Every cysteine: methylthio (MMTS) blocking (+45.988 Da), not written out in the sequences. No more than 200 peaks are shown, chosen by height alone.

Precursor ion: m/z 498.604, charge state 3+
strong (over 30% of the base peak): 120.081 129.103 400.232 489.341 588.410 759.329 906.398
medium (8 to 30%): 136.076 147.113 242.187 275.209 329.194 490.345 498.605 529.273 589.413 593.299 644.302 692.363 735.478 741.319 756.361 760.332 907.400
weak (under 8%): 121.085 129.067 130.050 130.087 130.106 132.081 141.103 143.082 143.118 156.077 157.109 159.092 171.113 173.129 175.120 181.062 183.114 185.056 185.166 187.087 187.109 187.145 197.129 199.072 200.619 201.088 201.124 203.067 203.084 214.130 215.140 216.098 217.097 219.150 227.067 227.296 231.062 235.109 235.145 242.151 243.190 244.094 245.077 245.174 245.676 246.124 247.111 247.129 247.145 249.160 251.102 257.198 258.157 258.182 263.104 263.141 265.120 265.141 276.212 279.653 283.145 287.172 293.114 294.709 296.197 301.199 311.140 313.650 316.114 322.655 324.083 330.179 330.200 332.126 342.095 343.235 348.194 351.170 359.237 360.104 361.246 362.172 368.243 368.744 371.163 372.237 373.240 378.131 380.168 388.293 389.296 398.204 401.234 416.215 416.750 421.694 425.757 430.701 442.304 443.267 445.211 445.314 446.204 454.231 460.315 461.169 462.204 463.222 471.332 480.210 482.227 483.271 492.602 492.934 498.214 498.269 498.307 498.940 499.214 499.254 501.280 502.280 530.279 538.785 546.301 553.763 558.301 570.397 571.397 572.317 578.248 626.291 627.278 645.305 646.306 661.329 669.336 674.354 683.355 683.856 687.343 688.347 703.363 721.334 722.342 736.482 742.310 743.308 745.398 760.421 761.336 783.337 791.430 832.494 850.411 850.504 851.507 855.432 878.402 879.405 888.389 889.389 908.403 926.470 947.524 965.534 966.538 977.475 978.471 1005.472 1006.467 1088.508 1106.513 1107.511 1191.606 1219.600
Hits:
1. RTAAEN(+0.98)DFVTLKK (0.99)
Modified residues: deamidation on N6
Bonds covered: 11 of 12
Species: Homo sapiens
Residues whose order the peaks leave open: R1-T2
Explained peaks:
- Imm-F, 120.08
- Imm-F M+1, 121.09
- y1-18, 129.10
- y1-17, 130.09
- y1-18 M+1, 130.11
- internal-AA, 143.08
- y1, 147.11
- internal-VT-28, 173.13
- internal-VT-18, 183.11
- internal-TL-28, 187.15
- internal-TL-18, 197.13
- b4(2+), 200.62
- internal-AE, 201.09
- internal-VT, 201.12
- internal-N(+0.98)D-28, 203.07
- internal-TL, 215.14
- internal-FV-28, 219.15
- internal-EN(+0.98)-18, 227.07
- internal-N(+0.98)D, 231.06
- internal-DF-28, 235.11
- internal-LK, 242.19
- internal-LK M+1, 243.19
- internal-EN(+0.98), 245.08
- y4(2+), 245.17
- y4(2+) M+1, 245.68
- internal-FV, 247.15
- y2-18, 257.20
- b2, 258.16
- y2-17, 258.18
- internal-DF, 263.10
- b5(2+), 265.14
- y2, 275.21
- y2 M+1, 276.21
- y5(2+), 294.71
- a3, 301.20
- b6-18(2+), 313.65
- internal-AEN(+0.98), 316.11
- b6(2+), 322.66
- b3, 329.19
- internal-FVT-18, 330.18
- b3 M+1, 330.20
- internal-EN(+0.98)D-18, 342.10
- internal-TLK, 343.24
- internal-FVT, 348.19
- y6-18(2+), 359.24
- internal-EN(+0.98)D, 360.10
- internal-DFV, 362.17
- y6(2+), 368.24
- y6(2+) M+1, 368.74
- b7-18(2+), 371.16
- a4, 372.24
- a4 M+1, 373.24
- internal-N(+0.98)DF, 378.13
- b7(2+), 380.17
- y3, 388.29
- y3 M+1, 389.30
- b4, 400.23
- b4 M+1, 401.23
- y7-18(2+), 416.75
- y7(2+), 425.76
- internal-VTLK, 442.30
- internal-DFVT, 463.22
- y4-18, 471.33
- y8(2+), 483.27
- y4, 489.34
- y4 M+1, 490.35
- prec-18(3+), 492.60
- prec-17(3+), 492.93
- prec(3+), 498.61
- prec(3+) M+1, 498.94
- a5, 501.28
- a5 M+1, 502.28
- b5, 529.27
- b5 M+1, 530.28
- y9-18(2+), 538.79
- b10(2+), 553.76
- y5-18, 570.40
- y5-18 M+1, 571.40
- y5, 588.41
- y5 M+1, 589.41
- b6-18, 626.29
- b6-17, 627.28
- b6, 644.30
- b6 M+1, 645.31
- b6 M+2, 646.31
- b12(2+), 674.35
- y6, 735.48
- y6 M+1, 736.48
- b7-18, 741.32
- b7-17, 742.31
- b7-17 M+1, 743.31
- b7, 759.33
- b7 M+1, 760.33
- b7 M+2, 761.34
- y7-18, 832.49
- y7, 850.50
- y7 M+1, 851.51
- a8, 878.40
- a8 M+1, 879.41
- b8-18, 888.39
- b8-18 M+1, 889.39
- b8, 906.40
- b8 M+1, 907.40
- b8 M+2, 908.40
- y8-18, 947.52
- y8, 965.53
- y8 M+1, 966.54
- a9, 977.48
- a9 M+1, 978.47
- b9, 1005.47
- b9 M+1, 1006.47
- b10-18, 1088.51
- b10, 1106.51
- b10 M+1, 1107.51
- a11, 1191.61
- b11, 1219.60

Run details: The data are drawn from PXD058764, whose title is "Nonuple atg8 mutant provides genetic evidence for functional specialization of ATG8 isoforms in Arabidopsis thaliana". organism=Arabidopsis thaliana. Seedlings in ½ MS or nitrogen-free ½ MS overnight, 50 µM biotin 1 h; streptavidin pull-down, on-bead trypsin digestion; nanoLC C18 120 min gradient, Orbitrap Exploris 480 DDA with FAIMS (CV −45/−60/−75 V). Experimental condition: strain: Col-0; material: seedlings, 7-day-old; extract: streptavidin pull-down of biotinylated proteins, on-bead trypsin digest. The protease here was trypsin. Data were collected with HCD fragmentation on Orbitrap Exploris 480.